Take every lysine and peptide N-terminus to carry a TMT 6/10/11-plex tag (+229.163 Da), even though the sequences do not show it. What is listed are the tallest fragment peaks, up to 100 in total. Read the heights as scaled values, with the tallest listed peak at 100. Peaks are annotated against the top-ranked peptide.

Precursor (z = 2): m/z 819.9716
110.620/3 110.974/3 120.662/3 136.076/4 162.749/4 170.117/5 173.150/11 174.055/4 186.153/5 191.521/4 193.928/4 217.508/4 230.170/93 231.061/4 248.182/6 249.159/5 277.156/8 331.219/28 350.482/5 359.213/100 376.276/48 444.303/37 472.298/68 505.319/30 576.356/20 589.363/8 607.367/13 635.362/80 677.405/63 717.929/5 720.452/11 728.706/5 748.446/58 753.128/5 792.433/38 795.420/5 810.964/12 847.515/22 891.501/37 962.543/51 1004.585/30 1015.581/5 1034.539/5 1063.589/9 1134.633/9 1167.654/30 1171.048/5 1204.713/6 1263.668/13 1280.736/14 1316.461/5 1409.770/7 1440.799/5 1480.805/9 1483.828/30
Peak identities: y1 at 376.28, y2 at 505.32, y3 at 576.36, y4 at 677.41, y5 at 792.43, y6 at 891.50, y7 at 1004.59, y8 at 1167.65, y9 at 1280.74, b1 at 359.21, b2 at 472.30, b3 at 635.36, b4 at 748.45, b5 at 847.52, b6 at 962.54, b7 at 1063.59, b8 at 1134.63, b9 at 1263.67, a1 at 331.22, a2 at 444.30, a3 at 607.37, a4 at 720.45, prec-H2O++ at 810.96, IY-CO internal at 249.16, IY internal at 277.16, imm. Y at 136.08, whole tag at 230.17
Candidate: EIYLVDTAEK
Reliability: very high
Modifications: only the fixed ones
Formula: C69[13C]8H125N13[15N]2O23
Monoisotopic mass: 1637.9282 Da
Precursor mass error: +0.3 ppm
Share of listed intensity explained: 84%
Backbone bonds with an ion: 9 of 9
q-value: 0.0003
Precursor neutral mass: 1637.929 Da
Order not shown by the fragments: none

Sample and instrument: The sample material stems from Canis lupus familiaris. Sample details: strain: MDCK-II. The proteins underwent trypsin digestion. Data were collected on Orbitrap Fusion Lumos.